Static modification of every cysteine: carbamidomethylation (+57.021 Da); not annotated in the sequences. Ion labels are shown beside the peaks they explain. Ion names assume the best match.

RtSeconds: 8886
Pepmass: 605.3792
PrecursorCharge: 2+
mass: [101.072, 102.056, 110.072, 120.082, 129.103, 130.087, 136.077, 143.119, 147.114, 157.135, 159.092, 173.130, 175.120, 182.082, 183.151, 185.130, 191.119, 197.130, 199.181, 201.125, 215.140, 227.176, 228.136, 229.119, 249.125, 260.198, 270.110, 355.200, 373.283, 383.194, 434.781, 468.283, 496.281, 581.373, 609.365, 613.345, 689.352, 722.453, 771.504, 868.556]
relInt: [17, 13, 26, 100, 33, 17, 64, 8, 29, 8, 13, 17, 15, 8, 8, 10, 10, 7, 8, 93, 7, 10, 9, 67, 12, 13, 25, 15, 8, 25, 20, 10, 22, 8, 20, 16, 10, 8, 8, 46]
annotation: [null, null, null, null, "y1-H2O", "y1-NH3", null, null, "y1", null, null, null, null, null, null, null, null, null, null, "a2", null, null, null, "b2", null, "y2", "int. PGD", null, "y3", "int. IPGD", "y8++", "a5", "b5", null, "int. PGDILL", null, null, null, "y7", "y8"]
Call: DLIPGDILLLK [99%]
Chemical formula: C57H100N12O16; Theoretical neutral mass: 1208.7380 Da; Precursor error: +4.8 ppm; Bonds covered: 7 of 10; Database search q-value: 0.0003; Source protein: Mitotic regulator (LTE1, A0A1D8PHR4); Position in protein: 1510-1520; Measured neutral mass: 1208.744 Da; Residues whose order the peaks leave open: D1-L2, D6-L8

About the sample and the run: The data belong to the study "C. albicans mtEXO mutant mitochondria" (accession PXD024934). The sample was prepared from Candida albicans. Sample conditions: material: isolated mitochondria; extract: FASP trypsin digest. Protease: trypsin. Instrument: LTQ Orbitrap Elite, HCD.